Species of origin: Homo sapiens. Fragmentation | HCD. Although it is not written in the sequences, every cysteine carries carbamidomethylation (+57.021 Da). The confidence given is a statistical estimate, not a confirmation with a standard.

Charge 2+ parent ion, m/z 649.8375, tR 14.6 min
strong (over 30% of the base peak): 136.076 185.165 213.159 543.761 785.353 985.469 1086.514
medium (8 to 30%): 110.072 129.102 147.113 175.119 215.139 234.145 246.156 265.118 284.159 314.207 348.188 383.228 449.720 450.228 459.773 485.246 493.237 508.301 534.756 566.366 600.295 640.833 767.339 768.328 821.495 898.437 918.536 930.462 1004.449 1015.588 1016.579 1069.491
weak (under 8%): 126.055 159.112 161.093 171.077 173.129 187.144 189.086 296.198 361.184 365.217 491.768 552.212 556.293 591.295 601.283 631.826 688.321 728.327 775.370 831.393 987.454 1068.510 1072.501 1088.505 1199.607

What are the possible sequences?
VLTSLGQDHNSK - 99%

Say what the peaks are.
a2	185.165
y7	785.353
b2	213.159
y10	1086.514
y9	985.469
y10(2+)	543.761
y8	898.437
y4	485.246
y1-H2O	129.102
precursor-H2O(2+)	640.833
y9(2+)	493.237
y3	348.188
y1	147.113
y8(2+)	449.720
b4-H2O	383.228
b3	314.207
H immonium	110.072
int. LT	215.139
y7-H2O	767.339
y7-NH3	768.328
y10-H2O(2+)	534.756
y2	234.145
y10-NH3	1069.491
y6	728.327
y10-H2O	1068.510
y11	1199.607
int. TS-H2O	171.077
int. TS	189.086
b3-H2O	296.198
int. LT-CO	187.144
int. TS-CO	161.093
y11-H2O(2+)	591.295

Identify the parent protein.
GATOR2 complex protein MIOS (MIOS, Q9NXC5), residues 88 to 99.

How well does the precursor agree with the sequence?
The m/z calculates to 649.8386, so the error is -1.7 ppm.

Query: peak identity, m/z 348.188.
Assignment for m/z 348.188: y3, i.e. the last 3 residues (NSK), charge 1+.